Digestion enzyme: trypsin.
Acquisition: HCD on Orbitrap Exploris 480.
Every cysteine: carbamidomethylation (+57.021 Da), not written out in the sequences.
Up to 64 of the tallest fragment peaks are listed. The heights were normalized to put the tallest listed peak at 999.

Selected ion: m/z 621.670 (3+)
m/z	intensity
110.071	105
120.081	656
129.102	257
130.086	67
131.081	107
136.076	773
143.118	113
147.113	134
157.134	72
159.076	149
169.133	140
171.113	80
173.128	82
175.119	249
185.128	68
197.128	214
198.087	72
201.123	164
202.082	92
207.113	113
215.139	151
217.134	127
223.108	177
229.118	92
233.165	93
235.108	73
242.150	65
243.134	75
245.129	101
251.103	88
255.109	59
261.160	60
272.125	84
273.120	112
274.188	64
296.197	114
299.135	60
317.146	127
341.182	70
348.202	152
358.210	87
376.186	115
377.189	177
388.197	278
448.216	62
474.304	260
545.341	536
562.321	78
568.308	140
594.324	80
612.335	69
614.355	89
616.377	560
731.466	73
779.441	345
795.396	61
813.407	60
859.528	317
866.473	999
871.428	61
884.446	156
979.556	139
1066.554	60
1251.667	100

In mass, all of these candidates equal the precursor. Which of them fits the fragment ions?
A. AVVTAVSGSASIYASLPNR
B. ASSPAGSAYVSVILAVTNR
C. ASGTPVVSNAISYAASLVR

Select C (ASGTPVVSNAISYAASLVR).

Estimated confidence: firm
Explained peaks: 131.081 is a2, 136.076 is immonium Y, 157.134 is int AI-CO, 159.076 is b2, 169.133 is int PV-CO, 173.128 is int IS-CO, 175.119 is y1, 185.128 is int AI, 197.128 is int PV, 198.087 is b3-H2O, 201.123 is int IS, 202.082 is int SN, 207.113 is int YA-CO, 223.108 is int SY-CO, 235.108 is int YA, 251.103 is int SY, 255.109 is int SNA-H2O, 273.120 is int SNA, 274.188 is y2, 296.197 is int PVV, 299.135 is b4-H2O, 317.146 is b4, 474.304 is y4, 545.341 is y5, 568.308 is int PVVSNA, 594.324 is b7-H2O, 612.335 is b7, 616.377 is y6, 779.441 is y7, 795.396 is b9-H2O, 813.407 is b9, 866.473 is y8, 884.446 is b10, 979.556 is y9, 1066.554 is b12-H2O, 1251.667 is y12